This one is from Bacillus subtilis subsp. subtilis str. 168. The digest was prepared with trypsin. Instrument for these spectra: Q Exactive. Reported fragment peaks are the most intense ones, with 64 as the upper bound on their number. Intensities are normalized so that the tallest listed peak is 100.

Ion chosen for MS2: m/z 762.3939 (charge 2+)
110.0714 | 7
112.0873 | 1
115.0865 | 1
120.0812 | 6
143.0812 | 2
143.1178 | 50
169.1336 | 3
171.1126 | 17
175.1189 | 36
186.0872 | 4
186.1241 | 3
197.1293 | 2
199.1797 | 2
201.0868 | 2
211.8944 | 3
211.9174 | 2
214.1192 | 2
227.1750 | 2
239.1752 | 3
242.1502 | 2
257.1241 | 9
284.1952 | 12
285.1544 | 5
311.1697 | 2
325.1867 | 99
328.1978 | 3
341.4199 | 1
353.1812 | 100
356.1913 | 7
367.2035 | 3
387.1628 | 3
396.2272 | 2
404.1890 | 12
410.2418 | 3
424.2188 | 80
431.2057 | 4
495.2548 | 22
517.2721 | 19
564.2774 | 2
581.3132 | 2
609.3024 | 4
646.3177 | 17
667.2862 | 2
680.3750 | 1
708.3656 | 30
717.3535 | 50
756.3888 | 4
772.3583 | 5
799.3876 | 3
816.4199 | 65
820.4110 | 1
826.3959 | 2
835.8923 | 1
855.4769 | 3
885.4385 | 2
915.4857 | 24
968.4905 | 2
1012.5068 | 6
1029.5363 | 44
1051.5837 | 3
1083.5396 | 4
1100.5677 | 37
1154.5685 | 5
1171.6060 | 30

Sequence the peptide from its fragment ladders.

Precursor record: m/z 762.3939 | charge 2+ | neutral mass 1522.773 Da.

y ions, from the C-terminus, starting at water plus a proton (19.018):
y1 175.1189: +156.1011 = R
y3 404.1890: +229.0701 = a gap, perhaps D + N
y4 517.2721: +113.0831 = L/I
y5 646.3177: +129.0456 = E
y6 717.3535: +71.0358 = A
y7 816.4199: +99.0664 = V
y8 915.4857: +99.0658 = V
y9 1029.5363: +114.0506 = N
y10 1100.5677: +71.0314 = A
y11 1171.6060: +71.0383 = A
Step from the final y ion to the whole peptide (MH+): 352.17 = a gap, not read here

b series, read from the N-terminus, starting from a proton (1.007):
b? 353.1812: +352.1739 = a gap, not read here
b? 424.2188: +71.0376 = A
b? 495.2548: +71.0360 = A
b? 609.3024: +114.0476 = N
b? 708.3656: +99.0632 = V

Sequence with mass gaps: [gap 352.1739]AANVVAEL[gap 229.0701]R. Leu and Ile weigh the same, so both are written L.

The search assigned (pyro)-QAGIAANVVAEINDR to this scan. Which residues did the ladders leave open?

352.1739 = (pyro)-QAGI (calculated 352.175)
229.0701 = ND (calculated 229.070)
The peptide's calculated mass is 1522.774 Da.

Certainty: high, 99%
Assignments: 112.09 (Imm-R-17) | 115.09 (int(AA-28)) | 143.08 (int(AA)) | 143.12 (int(GI-28)) | 171.11 (int(GI)) | 175.12 (y1) | 186.09 (int(AN)) | 186.12 (int(NV-28)) | 201.09 (int(AE)) | 214.12 (int(NV)) | 242.15 (int(AGI)) | 257.12 (int(AAN)) | 285.15 (int(ANV)) | 325.19 (a4) | 353.18 (b4) | 356.19 (int(AANV)) | 387.16 (y3-17) | 396.23 (a5) | 404.19 (y3) | 424.22 (b5) | 495.25 (b6) | 517.27 (y4) | 609.30 (b7) | 646.32 (y5) | 680.38 (a8) | 708.37 (b8) | 717.35 (y6) | 799.39 (y7-17) | 816.42 (y7) | 915.49 (y8) | 1012.51 (y9-17) | 1029.54 (y9) | 1083.54 (y10-17) | 1100.57 (y10) | 1154.57 (y11-17) | 1171.61 (y11)